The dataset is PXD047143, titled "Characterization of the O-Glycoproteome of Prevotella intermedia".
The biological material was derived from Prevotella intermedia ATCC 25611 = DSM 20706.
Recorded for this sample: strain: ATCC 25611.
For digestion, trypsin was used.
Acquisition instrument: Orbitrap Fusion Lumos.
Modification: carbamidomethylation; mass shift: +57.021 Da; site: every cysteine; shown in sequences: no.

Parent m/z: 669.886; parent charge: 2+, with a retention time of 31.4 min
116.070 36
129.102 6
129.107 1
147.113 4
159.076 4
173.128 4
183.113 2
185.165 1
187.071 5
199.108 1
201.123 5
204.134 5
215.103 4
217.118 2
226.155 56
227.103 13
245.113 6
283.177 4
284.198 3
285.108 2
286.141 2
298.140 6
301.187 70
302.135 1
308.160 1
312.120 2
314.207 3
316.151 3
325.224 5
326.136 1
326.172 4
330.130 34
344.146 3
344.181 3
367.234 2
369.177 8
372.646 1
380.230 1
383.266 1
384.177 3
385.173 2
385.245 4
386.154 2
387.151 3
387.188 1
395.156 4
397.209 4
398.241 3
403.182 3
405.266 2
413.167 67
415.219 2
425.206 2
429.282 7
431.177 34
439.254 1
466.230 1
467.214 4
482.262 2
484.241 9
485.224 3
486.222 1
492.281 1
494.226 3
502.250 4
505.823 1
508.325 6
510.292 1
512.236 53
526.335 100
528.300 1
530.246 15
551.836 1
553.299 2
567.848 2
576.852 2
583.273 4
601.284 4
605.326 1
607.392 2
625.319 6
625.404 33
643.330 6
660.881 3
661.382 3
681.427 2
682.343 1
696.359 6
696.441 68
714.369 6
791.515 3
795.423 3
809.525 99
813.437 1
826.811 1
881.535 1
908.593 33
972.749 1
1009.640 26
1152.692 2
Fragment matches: 526.335 -> y5, 809.525 -> y8, 301.187 -> y3, 696.441 -> y7, 226.155 -> int PK, 512.236 -> b5-H2O, 625.404 -> y6, 530.246 -> b5, 429.282 -> y4, 696.359 -> b7-H2O, 643.330 -> b6, 129.102 -> y1-H2O, 714.369 -> b7, 625.319 -> b6-H2O, 325.224 -> int VPK, 187.071 -> b2, 204.134 -> y2, 283.177 -> y3-H2O, 326.172 -> int ETI-H2O, 159.076 -> a2, 147.113 -> y1, 502.250 -> a5, 661.382 -> parent-H2O 2+ isotope, 284.198 -> int LAV, 795.423 -> b8-H2O, 344.181 -> int ETI, 660.881 -> parent-H2O 2+, 415.219 -> int AETI, 1152.692 -> y11, 405.266 -> y8 2+, 576.852 -> y11 2+, 567.848 -> y11-H2O 2+, 302.135 -> int AET, 380.230 -> int PKPG, 813.437 -> b8
Candidates, best first:
#1 DAETILAVPKPGK (confidence 0.50)
#2 DAETIIAVPKPGK (confidence 0.50)
The I/L forms fit the peaks equally well.